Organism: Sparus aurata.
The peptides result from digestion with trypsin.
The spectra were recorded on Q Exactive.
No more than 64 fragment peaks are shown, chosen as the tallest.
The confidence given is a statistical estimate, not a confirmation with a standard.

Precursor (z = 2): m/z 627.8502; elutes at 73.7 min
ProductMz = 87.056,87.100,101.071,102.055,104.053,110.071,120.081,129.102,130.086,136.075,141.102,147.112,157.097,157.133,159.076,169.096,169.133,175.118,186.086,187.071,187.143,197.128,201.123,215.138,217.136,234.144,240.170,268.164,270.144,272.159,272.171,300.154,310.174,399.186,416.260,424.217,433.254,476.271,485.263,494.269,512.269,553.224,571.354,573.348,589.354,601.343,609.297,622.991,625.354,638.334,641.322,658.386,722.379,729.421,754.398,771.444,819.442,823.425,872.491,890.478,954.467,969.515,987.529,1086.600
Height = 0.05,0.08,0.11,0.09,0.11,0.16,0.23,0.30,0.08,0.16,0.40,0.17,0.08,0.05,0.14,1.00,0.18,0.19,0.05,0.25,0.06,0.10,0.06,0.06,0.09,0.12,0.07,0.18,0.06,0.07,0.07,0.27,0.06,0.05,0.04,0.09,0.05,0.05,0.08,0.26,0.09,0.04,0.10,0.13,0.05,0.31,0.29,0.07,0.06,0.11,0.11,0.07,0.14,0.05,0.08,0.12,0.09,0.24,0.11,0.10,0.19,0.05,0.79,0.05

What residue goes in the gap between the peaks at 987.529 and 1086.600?
For a gap of 99.071, the match is valine (V), with residue mass 99.068.

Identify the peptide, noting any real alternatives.
APVPATELLESK 99%

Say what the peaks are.
ion	m/z
y1+	147.11
y2+	234.14
y4+	476.27
y5+	589.35
y7+	819.44
y8+	890.48
y9+	987.53
y9++	494.27
y10+	1086.60
b2+	169.10
b3+	268.16
y1-H2O+	129.10
y1-NH3+	130.09
y9-H2O+	969.52
y9-H2O++	485.26
a2+	141.10
a3+	240.17
internal PAT	270.14
internal PATE	399.19
internal PATEL	512.27
internal PATELL	625.35
imm E	102.06

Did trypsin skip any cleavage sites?
No missed sites.

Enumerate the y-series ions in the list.
y1, y2, y4, y5, y7, y8, y9 and y10.

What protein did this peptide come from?
Plectin b (LOC115567390, A0A671WSJ2), residues 3023 to 3034.